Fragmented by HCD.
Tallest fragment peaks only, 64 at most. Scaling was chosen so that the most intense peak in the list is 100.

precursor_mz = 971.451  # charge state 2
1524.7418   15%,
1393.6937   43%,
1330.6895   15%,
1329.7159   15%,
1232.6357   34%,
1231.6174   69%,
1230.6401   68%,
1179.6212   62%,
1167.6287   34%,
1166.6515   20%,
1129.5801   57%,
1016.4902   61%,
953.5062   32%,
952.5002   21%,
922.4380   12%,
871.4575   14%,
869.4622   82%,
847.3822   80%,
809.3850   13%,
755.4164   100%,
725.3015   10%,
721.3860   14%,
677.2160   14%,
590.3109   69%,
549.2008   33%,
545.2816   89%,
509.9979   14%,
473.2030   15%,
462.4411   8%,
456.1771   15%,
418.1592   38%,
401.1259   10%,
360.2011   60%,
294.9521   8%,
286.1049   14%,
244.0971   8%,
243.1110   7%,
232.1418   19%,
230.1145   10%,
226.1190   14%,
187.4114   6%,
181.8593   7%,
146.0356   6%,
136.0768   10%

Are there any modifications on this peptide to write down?
Yes, modified as follows: oxidation on M9.

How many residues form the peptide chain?
Residues: 18.

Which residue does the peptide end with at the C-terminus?
The residue is arginine (R).

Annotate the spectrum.
232.1418 (y2 +GR); 360.2011 (y4 +GA); 545.2816 (y6 +GQ); 755.4164 (y8 +PI); 869.4622 (y9 +N); 1016.4902 (y10 +M[+15.9949]); 1129.5801 (y11 +I); 1230.6401 (y12 +T); 1393.6937 (y13 +Y); 1524.7418 (y14 +M); 418.1592 (b4); 549.2008 (b5 +M); 952.5002 (y10-CH4SO); 286.1049 (b3-H2O); 243.1110 (int. GQG); 136.0768 (imm Y)

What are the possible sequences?
SSENMYTIM[+15.9949]NPIGQGAGR
Match confidence: 99%

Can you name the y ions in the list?
y2, y4, y6, y8, y9, y10, y11, y12, y13 and y14.

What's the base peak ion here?
The ion at m/z 755.4164 is y8, corresponding to the last 8 residues (PIGQGAGR), charge 1+.

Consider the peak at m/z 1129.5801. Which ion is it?
m/z 1129.5801: y11, the last 11 residues (IMNPIGQGAGR), charge 1+.

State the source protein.
Single-stranded DNA-binding protein 4 (SSBP4, Q9BWG4), residues 285 to 302.